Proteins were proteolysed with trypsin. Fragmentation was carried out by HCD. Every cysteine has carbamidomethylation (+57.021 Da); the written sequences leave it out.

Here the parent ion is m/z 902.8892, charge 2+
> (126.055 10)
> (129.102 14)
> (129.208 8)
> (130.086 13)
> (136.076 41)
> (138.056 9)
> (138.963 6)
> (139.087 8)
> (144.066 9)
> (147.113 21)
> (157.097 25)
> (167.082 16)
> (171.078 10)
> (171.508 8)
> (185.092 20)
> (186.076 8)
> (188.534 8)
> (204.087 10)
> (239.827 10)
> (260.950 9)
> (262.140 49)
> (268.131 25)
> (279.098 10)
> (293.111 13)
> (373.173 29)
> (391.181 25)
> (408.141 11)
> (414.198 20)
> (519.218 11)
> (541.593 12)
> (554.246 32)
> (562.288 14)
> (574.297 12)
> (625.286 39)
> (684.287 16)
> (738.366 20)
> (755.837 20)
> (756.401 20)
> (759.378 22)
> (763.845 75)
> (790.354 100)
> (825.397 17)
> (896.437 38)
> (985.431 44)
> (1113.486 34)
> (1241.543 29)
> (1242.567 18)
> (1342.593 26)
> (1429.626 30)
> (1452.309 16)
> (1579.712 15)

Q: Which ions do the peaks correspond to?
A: 147.11: y1 +K, 262.14: y2 +D, 391.18: y3 +E, 554.25: y4 +Y, 625.29: y5 +A, 738.37: y6 +L, 825.40: y7 +S, 985.43: y8 +C, 1113.49: y9 +Q, 1241.54: y10 +Q, 1342.59: y11 +T, 1429.63: y12 +S, 763.85: y13^2+ +P, 279.10: b2 +YD, 129.10: y1-H2O, 130.09: y1-NH3, 373.17: y3-H2O, 157.10: int. PS-CO, 167.08: int. PS-H2O, 185.09: int. PS, 293.11: int. YE, 408.14: int. YED, 414.20: int. PSTQ, 136.08: imm Y

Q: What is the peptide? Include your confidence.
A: YDPSTQQCSLAYEDK
Match confidence: 99%
Next best: -

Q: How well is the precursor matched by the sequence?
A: Referenced to the computed m/z of 902.8883, the error is +0.9 ppm.

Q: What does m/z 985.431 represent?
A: Ion y8 is the peak at m/z 985.431: the last 8 residues (CSLAYEDK), charge 1+.

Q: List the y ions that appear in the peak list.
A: y1, y2, y3, y4, y5, y6, y7, y8, y9, y10, y11, y12 and y13.